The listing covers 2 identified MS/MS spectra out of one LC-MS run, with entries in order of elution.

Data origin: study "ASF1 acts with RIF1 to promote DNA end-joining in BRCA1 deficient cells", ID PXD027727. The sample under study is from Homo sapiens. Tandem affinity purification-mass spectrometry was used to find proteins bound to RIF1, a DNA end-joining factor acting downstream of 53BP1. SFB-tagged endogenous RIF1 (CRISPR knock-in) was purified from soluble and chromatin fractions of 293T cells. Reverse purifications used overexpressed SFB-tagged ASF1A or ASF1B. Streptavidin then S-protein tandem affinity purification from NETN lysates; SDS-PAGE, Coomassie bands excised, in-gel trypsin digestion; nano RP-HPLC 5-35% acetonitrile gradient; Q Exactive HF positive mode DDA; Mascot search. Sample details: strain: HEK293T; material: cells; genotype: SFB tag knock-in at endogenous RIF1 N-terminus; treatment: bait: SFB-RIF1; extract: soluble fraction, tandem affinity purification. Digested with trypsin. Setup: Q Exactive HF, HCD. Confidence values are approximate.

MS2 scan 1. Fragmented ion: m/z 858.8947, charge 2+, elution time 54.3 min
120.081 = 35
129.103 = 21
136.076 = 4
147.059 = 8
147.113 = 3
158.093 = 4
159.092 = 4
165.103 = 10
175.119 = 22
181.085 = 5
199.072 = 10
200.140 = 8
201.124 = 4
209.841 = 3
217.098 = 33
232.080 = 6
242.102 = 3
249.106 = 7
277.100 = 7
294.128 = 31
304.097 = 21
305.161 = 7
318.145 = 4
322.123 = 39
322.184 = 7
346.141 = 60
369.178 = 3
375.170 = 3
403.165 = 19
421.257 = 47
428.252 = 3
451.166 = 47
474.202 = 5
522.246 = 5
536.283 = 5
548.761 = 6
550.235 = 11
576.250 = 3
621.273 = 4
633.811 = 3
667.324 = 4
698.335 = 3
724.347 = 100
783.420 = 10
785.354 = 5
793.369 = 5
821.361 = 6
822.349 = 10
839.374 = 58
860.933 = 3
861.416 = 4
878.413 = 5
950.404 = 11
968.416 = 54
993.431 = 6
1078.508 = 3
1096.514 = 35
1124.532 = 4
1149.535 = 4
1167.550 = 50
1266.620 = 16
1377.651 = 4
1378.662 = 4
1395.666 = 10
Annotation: {"724.347": "y6", "839.374": "y7", "968.416": "y8", "1167.550": "y10", "451.166": "b3", "421.257": "y3", "322.123": "b2", "1096.514": "y9", "120.081": "imm(F)", "294.128": "a2", "175.119": "y1", "304.097": "internal C[+71.0371]E", "403.165": "internal C[+71.0371]EV", "1266.620": "y11", "950.404": "y8-H2O", "550.235": "b4", "1395.666": "y12", "822.349": "y7-NH3", "200.140": "internal AK", "305.161": "y2-NH3", "821.361": "y7-H2O", "548.761": "y9++", "993.431": "b8", "785.354": "y13++", "474.202": "internal C[+71.0371]EVA", "536.283": "y4", "878.413": "b7", "1378.662": "y12-H2O iso1", "1149.535": "y10-H2O", "667.324": "y5", "1377.651": "y12-H2O", "158.093": "y1-NH3", "621.273": "b5", "1078.508": "y9-H2O", "428.252": "internal EVAK", "633.811": "y11++", "698.335": "y12++"}
Assignment: FC[+71.0371]EVAKEN[+0.9840]GMDVFR
Certainty: 90%
Taxon: Homo sapiens

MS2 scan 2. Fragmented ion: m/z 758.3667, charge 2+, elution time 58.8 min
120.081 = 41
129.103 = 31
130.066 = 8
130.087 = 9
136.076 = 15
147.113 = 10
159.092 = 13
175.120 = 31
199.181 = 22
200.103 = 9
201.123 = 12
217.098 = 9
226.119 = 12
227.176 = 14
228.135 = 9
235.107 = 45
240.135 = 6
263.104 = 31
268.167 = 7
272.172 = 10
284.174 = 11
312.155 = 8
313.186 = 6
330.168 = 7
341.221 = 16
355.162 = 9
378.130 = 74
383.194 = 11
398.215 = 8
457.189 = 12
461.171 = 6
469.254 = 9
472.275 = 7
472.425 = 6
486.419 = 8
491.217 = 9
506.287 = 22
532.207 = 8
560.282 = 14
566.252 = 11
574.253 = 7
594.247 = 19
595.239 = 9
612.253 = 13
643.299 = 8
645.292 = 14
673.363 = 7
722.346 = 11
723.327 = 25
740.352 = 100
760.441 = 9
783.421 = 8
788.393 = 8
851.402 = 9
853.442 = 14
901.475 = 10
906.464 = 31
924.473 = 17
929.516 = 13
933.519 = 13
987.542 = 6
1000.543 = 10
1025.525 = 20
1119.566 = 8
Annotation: {"740.352": "y6", "378.130": "b3", "235.107": "a2", "120.081": "imm(F)", "129.103": "y1-H2O", "263.104": "b2", "723.327": "y6-NH3", "1025.525": "y9", "594.247": "internal PC[+71.0371]ANH", "924.473": "y8", "645.292": "b6-H2O", "853.442": "y7", "457.189": "internal PC[+71.0371]AN", "284.174": "y2", "147.113": "y1", "130.087": "y1-NH3", "469.254": "y4", "491.217": "b4", "312.155": "internal DLT-H2O", "643.299": "y5", "398.215": "y3", "330.168": "internal DLT", "574.253": "b5-H2O"}
Assignment: N[+0.9840]FDLTAIPC[+71.0371]ANHK
Certainty: 90%
Taxon: Homo sapiens